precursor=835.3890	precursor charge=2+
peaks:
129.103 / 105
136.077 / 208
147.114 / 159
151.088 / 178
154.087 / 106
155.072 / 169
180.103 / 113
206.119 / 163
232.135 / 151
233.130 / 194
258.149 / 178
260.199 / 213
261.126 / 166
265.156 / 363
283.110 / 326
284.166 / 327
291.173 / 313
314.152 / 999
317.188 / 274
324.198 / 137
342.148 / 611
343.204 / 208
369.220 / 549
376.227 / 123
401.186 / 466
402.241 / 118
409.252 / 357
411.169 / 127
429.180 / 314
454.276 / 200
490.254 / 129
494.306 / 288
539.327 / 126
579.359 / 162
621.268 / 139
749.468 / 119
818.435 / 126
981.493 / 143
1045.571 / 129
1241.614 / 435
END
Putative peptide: CPLDPYFIMPDKCK
Certainty: low, 40%
Other possibilities: none of these (low, 60%)
Precursor neutral mass: 1668.763 Da
Assignments:
147.114 → y1 +K
981.493 → y8
1241.614 → y10 +PY
314.152 → b3 +CPL
429.180 → b4 +D
129.103 → y1-H2O
411.169 → b4-H2O
401.186 → a4
136.077 → immonium Y

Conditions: Sample from Homo sapiens. Sample conditions: strain: Jurkat clone E6-1; material: cells; medium: RPMI-1640 with 10% FBS. Protease for the digest: trypsin. Acquisition was done on Q Exactive. The peak lists were processed by MaxQuant, which moves fragments of known charge to their 1+ m/z.